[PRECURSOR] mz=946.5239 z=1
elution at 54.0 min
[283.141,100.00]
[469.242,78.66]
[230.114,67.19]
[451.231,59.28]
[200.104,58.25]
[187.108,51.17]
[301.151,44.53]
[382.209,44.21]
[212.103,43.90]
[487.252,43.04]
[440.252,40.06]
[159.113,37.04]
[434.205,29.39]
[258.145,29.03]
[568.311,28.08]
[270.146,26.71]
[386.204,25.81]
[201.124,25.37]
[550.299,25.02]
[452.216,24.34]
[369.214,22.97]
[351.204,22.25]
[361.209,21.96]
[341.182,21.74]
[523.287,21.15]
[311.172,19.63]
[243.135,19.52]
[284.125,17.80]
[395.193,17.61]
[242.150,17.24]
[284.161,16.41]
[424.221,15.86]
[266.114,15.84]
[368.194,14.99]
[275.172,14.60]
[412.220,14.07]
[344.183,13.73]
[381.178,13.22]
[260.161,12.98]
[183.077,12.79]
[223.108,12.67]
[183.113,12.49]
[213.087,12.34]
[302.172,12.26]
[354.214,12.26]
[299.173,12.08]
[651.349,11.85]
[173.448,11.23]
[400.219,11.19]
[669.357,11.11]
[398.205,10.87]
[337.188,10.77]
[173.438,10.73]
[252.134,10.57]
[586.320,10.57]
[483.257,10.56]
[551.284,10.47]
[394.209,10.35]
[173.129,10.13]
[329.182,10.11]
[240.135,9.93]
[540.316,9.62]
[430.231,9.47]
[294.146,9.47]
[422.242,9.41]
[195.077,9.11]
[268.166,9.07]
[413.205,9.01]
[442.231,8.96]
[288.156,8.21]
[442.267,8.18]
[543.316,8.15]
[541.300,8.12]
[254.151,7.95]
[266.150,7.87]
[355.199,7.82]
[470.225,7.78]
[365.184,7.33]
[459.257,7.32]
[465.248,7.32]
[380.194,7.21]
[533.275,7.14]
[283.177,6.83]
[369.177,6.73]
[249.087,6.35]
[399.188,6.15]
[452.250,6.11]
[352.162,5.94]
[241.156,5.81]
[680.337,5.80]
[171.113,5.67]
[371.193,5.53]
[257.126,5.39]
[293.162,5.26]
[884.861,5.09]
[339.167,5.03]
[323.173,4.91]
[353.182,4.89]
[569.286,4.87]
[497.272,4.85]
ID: SVAQTVTQL
Confidence: very high, 99%
Other contenders: -
Modifications: none | Molecular formula: C40H71N11O15 | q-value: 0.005 | Species: Homo sapiens | Neutral mass: 945.517 Da | Order not shown by the fragments: S1-V2, Q8-L9
Peak labels:
m/z 260.161: y2
m/z 361.209: y3
m/z 187.108: b2
m/z 258.145: b3
m/z 386.204: b4
m/z 487.252: b5
m/z 586.320: b6
m/z 242.150: y2-H2O
m/z 442.267: y4-H2O
m/z 543.316: y5-H2O
m/z 368.194: b4-H2O
m/z 369.177: b4-NH3
m/z 469.242: b5-H2O
m/z 470.225: b5-NH3
m/z 568.311: b6-H2O
m/z 669.357: b7-H2O
m/z 159.113: a2
m/z 459.257: a5
m/z 283.141: internal-AQT-H2O
m/z 284.161: internal-TVT-H2O
m/z 299.173: internal-VAQ
m/z 301.151: internal-AQT
m/z 302.172: internal-TVT
m/z 311.172: internal-QTV-H2O
m/z 329.182: internal-QTV
m/z 400.219: internal-VAQT
m/z 430.231: internal-QTVT

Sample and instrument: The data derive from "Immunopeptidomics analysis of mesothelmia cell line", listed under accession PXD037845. Sample source (organism): Homo sapiens. The peptides were analyzed without enzymatic digestion. The mass spectrometer was Orbitrap Fusion.